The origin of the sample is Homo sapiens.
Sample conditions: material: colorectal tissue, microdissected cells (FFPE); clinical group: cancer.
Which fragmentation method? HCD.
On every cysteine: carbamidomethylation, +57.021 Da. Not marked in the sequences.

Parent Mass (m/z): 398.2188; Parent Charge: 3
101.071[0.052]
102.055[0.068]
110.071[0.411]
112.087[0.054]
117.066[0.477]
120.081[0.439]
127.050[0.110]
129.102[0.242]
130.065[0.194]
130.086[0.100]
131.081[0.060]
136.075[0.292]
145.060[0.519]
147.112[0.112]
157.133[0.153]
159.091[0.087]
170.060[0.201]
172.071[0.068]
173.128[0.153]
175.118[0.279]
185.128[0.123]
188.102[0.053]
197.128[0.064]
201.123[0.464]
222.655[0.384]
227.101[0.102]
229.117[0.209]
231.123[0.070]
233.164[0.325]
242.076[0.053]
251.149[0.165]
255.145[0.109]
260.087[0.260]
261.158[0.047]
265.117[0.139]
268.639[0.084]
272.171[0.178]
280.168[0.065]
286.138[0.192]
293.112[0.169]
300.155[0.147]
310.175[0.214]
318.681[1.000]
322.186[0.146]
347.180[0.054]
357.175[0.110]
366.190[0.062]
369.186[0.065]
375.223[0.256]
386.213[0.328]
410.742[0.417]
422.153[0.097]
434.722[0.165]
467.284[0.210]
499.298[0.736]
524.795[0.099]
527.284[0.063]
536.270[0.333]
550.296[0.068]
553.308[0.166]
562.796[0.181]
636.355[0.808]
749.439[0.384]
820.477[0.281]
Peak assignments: 175.118: y1+ +R, 272.171: y2+ +P, 386.213: y3+ +N, 499.298: y4+ +I, 636.355: y5+ +H, 318.681: y5++, 749.439: y6+ +L, 375.223: y6++, 820.477: y7+ +A, 410.742: y7++, 467.284: y8++ +I, 524.795: y9++ +D, 553.308: y10++ +G, 145.060: b2+ +SG, 260.087: b3+ +D, 255.145: y2-NH3+, 369.186: y3-NH3+, 127.050: b2-H2O+, 242.076: b3-H2O+, 117.066: a2+, 157.133: int(IA-CO), 185.128: int(IA), 201.123: int(DI-CO), 229.117: int(DI), 251.149: int(LH), 286.138: int(GDI), 300.155: int(DIA), 322.186: int(ALH), 357.175: int(GDIA), 110.071: Imm-H, 112.087: Imm-R-NH3
Best match: SGDIALHINPR, 99%
Formula: C51H85N17O16
Backbone bonds with an ion: 10 of 10
Source protein: Galectin-4 (LGALS4, P56470)
Protein positions: 230-240
Order taken from the database: none